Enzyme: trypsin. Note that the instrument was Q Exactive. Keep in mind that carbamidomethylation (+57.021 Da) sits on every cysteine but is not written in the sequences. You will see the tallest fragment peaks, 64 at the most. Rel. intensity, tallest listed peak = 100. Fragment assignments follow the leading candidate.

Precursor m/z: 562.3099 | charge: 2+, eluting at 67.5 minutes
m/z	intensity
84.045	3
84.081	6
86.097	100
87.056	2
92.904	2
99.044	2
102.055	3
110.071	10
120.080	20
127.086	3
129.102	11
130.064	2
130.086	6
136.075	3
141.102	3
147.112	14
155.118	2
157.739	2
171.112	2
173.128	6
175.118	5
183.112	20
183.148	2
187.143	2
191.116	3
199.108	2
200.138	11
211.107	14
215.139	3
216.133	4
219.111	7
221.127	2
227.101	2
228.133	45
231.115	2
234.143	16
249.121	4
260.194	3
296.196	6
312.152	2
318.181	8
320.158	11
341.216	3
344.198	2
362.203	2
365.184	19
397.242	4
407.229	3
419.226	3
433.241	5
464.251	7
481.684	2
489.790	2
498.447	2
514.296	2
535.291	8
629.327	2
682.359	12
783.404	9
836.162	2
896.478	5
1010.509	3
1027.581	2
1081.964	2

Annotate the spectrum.
y1	147.112
y2	234.143
y3	365.184
y4	464.251
y5	535.291
y6	682.359
y7	783.404
y8	896.478
b2	228.133
b3	341.216
y1-H2O	129.102
y1-NH3	130.086
y2-H2O	216.133
b2-NH3	211.107
a2	200.138
internal-AV	171.112
internal-LT-CO	187.143
internal-FA-CO	191.116
internal-LT	215.139
internal-FA	219.111
internal-TF-CO	221.127
internal-VM	231.115
internal-TF	249.121
internal-FAV	318.181
internal-TFA	320.158
internal-LTF	362.203
internal-TFAV	419.226
internal-LTFA	433.241
K-NH3 immonium	84.081
L/I immonium	86.097
N immonium	87.056
F immonium	120.080

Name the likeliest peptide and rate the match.
LNLTFAVMSK, probability 0.99

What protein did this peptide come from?
Glutamine--tRNA ligase (glnS, A0A0K2GIC4), residues 265 to 274.

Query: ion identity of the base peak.
Identity of m/z 86.097: L/I immonium - the immonium ion of leucine or isoleucine.